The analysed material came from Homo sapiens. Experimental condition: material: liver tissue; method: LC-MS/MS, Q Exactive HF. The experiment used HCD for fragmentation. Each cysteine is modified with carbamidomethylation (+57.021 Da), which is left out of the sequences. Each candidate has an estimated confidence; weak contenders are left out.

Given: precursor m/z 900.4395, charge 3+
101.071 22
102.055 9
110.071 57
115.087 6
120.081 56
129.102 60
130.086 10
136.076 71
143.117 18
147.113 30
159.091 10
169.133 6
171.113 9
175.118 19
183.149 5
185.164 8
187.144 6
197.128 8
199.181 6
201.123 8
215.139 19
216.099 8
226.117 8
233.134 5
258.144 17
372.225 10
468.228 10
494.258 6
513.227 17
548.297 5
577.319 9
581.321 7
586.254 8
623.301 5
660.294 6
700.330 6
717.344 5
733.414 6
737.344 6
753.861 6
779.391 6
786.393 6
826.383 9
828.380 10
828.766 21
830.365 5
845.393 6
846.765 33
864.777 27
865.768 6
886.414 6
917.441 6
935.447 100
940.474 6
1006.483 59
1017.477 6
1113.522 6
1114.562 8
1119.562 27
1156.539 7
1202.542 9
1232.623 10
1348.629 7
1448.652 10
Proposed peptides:
1. SGLNTMLEGNGQYTLLAPTNEAFEK selected as M+1 (prob. 90%)
Mods: none; Chemical formula: C117H184N30O41S; Intensity explained: 65%; Measured neutral mass: 2698.297 Da (M+1 peak); Residues the ladder does not order: S1-L3, N4-T5, M6-N10, G11-Q12, Y13-L15, P18-T19, A22-E24
Labelled peaks:
101.071: imm. Q
102.055: imm. E
120.081: imm. F
129.102: y1-H2O
130.086: y1-NH3
136.076: imm. Y
143.117: int GL-CO
147.113: y1
171.113: int GL
187.144: int TL-CO
197.128: int TL-H2O
215.139: int TL
216.099: int NT
258.144: b3
468.228: y8²⁺
494.258: y4
513.227: int PTNEA
586.254: b6-H2O
623.301: y5
660.294: int PTNEAF
700.330: b7-NH3
737.344: y6
828.380: b8-H2O
917.441: y8-H2O
935.447: y8
1006.483: y9
1017.477: b10
1113.522: y20²⁺
1119.562: y10
1202.542: b12
1448.652: b14-H2O